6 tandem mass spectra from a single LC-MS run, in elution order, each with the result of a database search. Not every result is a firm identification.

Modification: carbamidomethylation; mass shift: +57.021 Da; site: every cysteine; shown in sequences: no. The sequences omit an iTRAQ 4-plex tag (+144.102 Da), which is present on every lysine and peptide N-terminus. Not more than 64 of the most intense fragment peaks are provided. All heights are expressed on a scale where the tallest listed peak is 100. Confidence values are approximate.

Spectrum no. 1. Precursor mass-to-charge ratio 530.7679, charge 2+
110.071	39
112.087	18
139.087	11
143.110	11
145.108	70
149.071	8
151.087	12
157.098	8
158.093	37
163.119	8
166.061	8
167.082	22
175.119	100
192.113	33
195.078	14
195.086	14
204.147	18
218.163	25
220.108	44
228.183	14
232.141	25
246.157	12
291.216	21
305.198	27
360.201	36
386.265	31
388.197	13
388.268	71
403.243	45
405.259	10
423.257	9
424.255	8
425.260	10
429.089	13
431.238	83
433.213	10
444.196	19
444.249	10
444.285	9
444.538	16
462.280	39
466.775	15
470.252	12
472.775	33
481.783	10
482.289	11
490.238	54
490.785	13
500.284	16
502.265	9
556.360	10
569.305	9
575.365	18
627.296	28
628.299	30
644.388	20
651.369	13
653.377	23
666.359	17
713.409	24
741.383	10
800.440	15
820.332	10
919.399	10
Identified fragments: 204.147 (a1), 232.141 (b1), 291.216 (y1), 388.197 (b3-H3PO4), 405.259 (y2), 462.280 (y3), 481.783 (precursor-H3PO4++), 482.289 (precursor-H3PO4++ isotope), 575.365 (y4), 644.388 (y5-H3PO4)
Proposed sequence: SSS[+79.9663]LGNK (uncertain) or SS[+79.9663]SLGNK (outside chance)
The fragments leave the site open.

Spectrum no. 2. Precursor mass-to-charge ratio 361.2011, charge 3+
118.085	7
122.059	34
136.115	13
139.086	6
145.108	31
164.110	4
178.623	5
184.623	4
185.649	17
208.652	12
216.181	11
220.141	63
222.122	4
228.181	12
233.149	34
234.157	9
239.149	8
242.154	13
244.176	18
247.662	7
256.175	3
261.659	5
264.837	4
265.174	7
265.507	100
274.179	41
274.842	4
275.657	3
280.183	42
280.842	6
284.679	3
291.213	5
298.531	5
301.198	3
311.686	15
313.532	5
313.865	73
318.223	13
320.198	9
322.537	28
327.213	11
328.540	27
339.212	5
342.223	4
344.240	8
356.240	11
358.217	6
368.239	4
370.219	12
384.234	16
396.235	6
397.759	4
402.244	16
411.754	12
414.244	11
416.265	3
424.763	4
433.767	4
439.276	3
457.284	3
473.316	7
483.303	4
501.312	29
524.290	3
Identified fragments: -
Proposed sequence: no peptide assigned

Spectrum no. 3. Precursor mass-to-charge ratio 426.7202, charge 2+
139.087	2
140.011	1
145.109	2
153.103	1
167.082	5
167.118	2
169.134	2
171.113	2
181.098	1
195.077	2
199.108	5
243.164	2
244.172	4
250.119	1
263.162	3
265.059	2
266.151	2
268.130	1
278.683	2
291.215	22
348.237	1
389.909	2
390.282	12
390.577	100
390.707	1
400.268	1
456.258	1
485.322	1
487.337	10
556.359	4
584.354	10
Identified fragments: -
Proposed sequence: no peptide assigned

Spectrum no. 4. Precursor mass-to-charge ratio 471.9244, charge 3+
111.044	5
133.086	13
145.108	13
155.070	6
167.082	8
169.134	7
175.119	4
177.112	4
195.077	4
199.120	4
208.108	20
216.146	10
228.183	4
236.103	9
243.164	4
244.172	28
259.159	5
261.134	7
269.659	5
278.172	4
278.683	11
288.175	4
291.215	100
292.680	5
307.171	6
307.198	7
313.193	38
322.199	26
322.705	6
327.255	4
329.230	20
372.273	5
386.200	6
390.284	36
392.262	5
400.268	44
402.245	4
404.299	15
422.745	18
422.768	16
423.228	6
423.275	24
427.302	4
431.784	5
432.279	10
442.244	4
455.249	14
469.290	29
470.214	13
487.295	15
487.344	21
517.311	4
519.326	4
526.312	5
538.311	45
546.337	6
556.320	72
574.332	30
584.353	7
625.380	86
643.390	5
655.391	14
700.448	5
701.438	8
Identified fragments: -
Proposed sequence: not identified

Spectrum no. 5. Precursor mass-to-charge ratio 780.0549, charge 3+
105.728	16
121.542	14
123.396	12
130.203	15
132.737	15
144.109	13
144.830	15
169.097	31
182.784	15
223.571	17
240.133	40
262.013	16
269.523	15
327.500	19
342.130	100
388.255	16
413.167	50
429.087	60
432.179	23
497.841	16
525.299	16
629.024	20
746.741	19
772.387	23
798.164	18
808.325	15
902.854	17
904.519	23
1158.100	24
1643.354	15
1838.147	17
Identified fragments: -
Proposed sequence: unknown

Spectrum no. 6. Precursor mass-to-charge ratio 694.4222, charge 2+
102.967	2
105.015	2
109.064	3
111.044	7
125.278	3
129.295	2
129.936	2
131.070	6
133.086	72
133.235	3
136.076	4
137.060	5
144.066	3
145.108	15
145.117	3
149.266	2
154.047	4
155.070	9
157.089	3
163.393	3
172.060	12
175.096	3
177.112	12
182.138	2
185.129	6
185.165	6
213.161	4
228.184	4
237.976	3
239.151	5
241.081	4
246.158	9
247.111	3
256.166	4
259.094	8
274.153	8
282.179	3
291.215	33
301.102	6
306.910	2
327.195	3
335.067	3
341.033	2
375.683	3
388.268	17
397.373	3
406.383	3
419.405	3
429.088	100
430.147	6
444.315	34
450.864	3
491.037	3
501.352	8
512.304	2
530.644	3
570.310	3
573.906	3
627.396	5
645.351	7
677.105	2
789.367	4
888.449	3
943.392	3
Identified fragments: -
Proposed sequence: not identified

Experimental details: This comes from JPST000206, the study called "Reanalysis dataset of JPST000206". Species of origin: Homo sapiens. Conditions of this sample: strain: HCT116; material: cells; extract: IMAC phosphopeptide enrichment; itraq mix: metastatic clone (116, 117) and non-metastatic parent clone (114, 115). The protease used was trypsin. Instrument | LTQ Orbitrap Velos.